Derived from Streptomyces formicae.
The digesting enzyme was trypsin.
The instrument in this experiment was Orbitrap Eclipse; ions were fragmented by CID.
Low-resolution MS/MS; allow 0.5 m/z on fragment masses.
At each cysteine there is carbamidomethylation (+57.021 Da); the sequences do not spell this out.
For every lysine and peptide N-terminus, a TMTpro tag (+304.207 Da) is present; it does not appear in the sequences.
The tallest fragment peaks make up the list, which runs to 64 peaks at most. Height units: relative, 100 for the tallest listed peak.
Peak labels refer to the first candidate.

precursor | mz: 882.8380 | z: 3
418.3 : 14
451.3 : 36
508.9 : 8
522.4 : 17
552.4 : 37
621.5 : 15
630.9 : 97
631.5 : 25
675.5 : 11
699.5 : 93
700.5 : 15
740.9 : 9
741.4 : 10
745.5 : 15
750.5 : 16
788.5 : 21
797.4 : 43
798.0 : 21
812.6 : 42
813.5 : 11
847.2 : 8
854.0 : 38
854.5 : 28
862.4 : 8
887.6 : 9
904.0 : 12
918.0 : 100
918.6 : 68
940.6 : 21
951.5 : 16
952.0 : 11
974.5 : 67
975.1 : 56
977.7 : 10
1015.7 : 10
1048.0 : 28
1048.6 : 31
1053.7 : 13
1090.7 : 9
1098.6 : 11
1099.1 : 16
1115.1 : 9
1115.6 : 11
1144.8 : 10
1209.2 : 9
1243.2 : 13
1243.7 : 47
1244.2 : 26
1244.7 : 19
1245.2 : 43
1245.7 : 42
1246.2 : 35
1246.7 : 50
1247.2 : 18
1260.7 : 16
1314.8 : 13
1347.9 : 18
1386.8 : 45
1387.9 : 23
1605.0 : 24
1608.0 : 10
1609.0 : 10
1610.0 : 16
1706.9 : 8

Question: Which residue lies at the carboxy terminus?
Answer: The residue is lysine (K).

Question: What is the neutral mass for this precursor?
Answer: Evaluating 3 × (m/z − 1.00728) gives 2645.492 Da.

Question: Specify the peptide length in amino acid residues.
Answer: Number of residues: 17.

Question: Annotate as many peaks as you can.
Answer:
ion	m/z
y1	451.3
y2	552.4
y3	699.5
y4	812.6
y5	940.6
y6	1053.7
y9	1386.8
y13++	951.5
y16++	1115.1
b1	418.3
b4	745.5
b6++	508.9
b8	1260.7
b8++	630.9
b10++	740.9
b11++	797.4
b12	1706.9
b12++	854.0
b13++	918.0
b14++	974.5
b15++	1048.0
b16++	1099.1
b11-H2O++	788.5
y3 iso1	700.5
y4 iso1	813.5
y9 iso1	1387.9

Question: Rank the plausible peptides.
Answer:
- ILVDRDEDGYLLQIFTK	99%